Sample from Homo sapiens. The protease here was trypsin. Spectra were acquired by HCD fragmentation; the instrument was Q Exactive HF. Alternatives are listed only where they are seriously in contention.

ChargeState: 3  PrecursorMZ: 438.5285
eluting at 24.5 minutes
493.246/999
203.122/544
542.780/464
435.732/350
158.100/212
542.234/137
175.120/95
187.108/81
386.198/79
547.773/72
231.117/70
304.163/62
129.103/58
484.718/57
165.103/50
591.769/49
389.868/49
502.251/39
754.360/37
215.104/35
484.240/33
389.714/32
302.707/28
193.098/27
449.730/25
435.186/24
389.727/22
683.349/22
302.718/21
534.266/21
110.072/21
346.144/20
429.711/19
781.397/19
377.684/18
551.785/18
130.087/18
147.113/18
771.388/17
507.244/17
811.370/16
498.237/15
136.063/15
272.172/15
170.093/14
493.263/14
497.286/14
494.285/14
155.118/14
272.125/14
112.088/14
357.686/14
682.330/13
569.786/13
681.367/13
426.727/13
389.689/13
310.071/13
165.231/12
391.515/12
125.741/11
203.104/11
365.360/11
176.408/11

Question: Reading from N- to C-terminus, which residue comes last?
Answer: R, arginine.

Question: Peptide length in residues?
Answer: 11 residues long.

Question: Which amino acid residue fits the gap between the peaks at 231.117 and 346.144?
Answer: Peak-to-peak difference 115.027; matches aspartate (D), residue mass 115.027.

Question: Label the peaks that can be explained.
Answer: 493.246 y_9-H3PO4++, 203.122 a_2+, 542.780 y_10-H3PO4++, 435.732 y_8-H3PO4++, 542.234 y_9++, 175.120 y_1+, 187.108 internal-VD-CO, 386.198 y_7-H3PO4++, 231.117 b_2+, 304.163 y_2+, 484.718 y_8++, 591.769 y_10++, 215.104 internal-VD, 435.186 y_7++, 346.144 b_3+, 771.388 y_7-H3PO4+, 272.125 internal-DVG, 112.088 immonium R-NH3, 357.686 y_6-H3PO4++

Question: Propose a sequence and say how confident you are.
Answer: {"MVDVGGQRS[Phospho]ER": "99%"}